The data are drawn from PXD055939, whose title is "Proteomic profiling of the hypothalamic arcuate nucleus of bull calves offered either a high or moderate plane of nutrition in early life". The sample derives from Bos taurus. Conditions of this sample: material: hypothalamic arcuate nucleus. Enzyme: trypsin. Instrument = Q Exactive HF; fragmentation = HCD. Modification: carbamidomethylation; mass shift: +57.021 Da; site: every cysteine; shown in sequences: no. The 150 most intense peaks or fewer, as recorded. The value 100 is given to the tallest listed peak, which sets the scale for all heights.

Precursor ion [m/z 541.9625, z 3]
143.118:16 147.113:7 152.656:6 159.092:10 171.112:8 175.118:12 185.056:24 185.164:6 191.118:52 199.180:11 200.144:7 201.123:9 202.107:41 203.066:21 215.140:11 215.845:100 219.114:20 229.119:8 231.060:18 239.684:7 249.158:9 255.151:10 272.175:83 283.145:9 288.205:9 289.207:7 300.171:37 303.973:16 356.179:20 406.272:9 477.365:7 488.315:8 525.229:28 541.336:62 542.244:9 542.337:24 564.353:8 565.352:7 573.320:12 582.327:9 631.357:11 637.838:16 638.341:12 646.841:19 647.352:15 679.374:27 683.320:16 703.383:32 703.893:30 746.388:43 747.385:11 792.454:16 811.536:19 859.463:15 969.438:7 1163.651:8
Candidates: {"AFLEENKLDYIIR": "almost certain"}
PTMs: none | Mass error: -0.7 ppm | Explained intensity: 24% | Bond coverage: 8 of 12 | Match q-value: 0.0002 | Source protein: Serine/threonine-protein phosphatase (PPP5C, F1N719) | Residues: 413-425 | Measured neutral mass: 1622.866 Da | Residues whose order the peaks leave open: A1-F2, E5-K7, Y10-I11
Fragment matches:
a2+ 191.118
y11++ 703.383
y5+ 679.374
b2+ 219.114
y10++ 646.841
y6+ 792.454
y10-H2O++ 637.838
y10-H2O++ isotope 638.341
y1+ 175.118
y9-H2O++ 573.320
y9++ 582.327
y2+ 288.205
y4+ 564.353
y9+ 1163.651